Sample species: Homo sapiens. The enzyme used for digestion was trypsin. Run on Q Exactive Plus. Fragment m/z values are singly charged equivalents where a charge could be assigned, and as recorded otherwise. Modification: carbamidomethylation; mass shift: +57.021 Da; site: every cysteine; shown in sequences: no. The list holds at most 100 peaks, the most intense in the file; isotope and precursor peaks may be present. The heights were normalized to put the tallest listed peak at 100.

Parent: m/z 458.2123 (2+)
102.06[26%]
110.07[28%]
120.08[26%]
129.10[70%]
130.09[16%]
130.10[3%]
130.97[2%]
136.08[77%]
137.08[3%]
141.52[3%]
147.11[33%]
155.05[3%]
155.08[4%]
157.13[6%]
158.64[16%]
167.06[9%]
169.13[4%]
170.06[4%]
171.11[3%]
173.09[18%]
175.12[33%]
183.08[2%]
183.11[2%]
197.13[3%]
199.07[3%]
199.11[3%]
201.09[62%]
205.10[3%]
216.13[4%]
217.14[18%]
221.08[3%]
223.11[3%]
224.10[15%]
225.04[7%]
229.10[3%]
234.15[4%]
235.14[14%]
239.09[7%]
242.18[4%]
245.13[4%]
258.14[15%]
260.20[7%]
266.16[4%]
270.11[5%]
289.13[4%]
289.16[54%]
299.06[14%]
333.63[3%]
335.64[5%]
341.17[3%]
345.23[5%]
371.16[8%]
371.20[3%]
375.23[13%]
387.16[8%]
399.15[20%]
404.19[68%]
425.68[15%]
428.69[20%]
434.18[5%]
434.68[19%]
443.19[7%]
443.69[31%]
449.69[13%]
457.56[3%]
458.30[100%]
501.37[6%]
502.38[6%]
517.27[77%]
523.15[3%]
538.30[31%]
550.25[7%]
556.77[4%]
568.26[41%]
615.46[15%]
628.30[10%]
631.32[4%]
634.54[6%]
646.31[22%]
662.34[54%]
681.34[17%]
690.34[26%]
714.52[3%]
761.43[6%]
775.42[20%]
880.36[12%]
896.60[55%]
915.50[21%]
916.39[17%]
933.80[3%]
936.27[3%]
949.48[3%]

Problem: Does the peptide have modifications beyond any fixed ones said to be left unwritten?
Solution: Yes, list cyclisation to pyroglutamate on the N-terminus.

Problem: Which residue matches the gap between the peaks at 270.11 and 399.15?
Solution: Delta = 129.04; match: glutamate (E) (residue mass 129.04).

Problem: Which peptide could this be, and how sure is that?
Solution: (-17.03)-QSAELDNR, 99%

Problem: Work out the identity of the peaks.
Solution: y1 175.12, y2 289.16, y3 404.19, y4 517.27, y5 646.31, b2 199.07, b3 270.11, b4 399.15, y3-NH3 387.16, y5-H2O 628.30, a4 371.16, prec-NH3²⁺ 449.69, imm(E) 102.06

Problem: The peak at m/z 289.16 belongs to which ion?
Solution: m/z 289.16 is y2: the last 2 residues (NR), charge 1+.

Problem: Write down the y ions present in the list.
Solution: y1, y2, y3, y4 and y5.

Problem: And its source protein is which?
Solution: Isoform 3 of Protein RUFY3 (RUFY3, Q7L099-3), residues 455 to 462; the same sequence is also encoded elsewhere (other genes: 1).

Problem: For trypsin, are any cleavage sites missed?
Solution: No, none.